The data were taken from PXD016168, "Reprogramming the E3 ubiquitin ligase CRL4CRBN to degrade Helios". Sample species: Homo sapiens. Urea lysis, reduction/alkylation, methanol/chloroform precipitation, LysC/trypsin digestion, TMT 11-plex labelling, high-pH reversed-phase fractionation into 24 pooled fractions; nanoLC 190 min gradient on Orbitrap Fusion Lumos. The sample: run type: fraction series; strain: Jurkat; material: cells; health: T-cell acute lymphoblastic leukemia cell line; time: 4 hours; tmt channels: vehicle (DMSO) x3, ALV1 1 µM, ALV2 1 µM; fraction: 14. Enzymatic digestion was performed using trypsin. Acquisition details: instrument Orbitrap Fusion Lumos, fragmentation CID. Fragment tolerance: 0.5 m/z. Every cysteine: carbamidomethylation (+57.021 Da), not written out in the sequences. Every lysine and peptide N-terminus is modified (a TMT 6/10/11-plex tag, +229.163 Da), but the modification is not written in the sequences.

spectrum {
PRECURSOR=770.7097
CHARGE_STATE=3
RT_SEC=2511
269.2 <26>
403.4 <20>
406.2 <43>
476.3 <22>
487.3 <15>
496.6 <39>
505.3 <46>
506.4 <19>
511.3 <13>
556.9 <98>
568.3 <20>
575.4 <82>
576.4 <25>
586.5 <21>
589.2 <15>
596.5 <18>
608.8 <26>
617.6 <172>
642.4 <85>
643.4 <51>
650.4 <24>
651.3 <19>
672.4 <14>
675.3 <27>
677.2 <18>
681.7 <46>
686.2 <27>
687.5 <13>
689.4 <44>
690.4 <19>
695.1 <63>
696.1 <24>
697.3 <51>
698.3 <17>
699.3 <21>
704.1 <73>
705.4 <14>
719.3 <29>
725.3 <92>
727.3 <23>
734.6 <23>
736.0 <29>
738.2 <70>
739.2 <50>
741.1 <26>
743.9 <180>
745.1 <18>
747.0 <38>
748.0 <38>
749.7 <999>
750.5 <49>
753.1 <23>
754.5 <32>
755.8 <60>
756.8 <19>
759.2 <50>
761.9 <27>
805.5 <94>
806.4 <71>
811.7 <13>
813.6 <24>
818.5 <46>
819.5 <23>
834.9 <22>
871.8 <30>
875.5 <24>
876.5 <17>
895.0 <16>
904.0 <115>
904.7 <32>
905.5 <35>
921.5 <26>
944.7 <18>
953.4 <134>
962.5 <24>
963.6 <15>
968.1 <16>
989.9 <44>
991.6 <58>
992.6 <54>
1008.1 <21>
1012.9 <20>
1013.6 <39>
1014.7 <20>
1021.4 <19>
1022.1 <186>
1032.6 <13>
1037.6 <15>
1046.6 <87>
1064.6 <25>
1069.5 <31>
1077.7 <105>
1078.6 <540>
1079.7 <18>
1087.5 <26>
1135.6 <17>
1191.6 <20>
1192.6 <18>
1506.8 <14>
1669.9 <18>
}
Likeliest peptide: M[+15.9949]VVNEGSDGGQSVYHVHLH
How sure: firm, 99%
Elemental formula: C96[13C]4H153N28[15N]O32S; Precursor error: +0.5 ppm; Bond coverage: 15 of 18; Protein's organism: Homo sapiens; Neutral mass: 2309.107 Da
Interpreted peaks: 269.2 y2 +LH | 406.2 y3 +H | 505.3 y4 +V | 642.4 y5 +H | 805.5 y6 +Y | 403.4 y6++ | 904.7 y7 +V | 991.6 y8 +S | 617.6 y11++ +GGQ | 747.0 y14++ +GSD | 476.3 b2 +M[+15.9949]V | 575.4 b3 +V | 689.4 b4 +N | 818.5 b5 +E | 875.5 b6 +G | 962.5 b7 +S | 1077.7 b8 +D | 1191.6 b10 +GG | 704.1 b12++ +QS | 834.9 b14++ +VY | 953.4 b16++ +HV | 506.4 y4 isotope | 576.4 b3 isotope | 690.4 b4 isotope | 819.5 b5 isotope | 876.5 b6 isotope | 963.6 b7 isotope | 1192.6 b10 isotope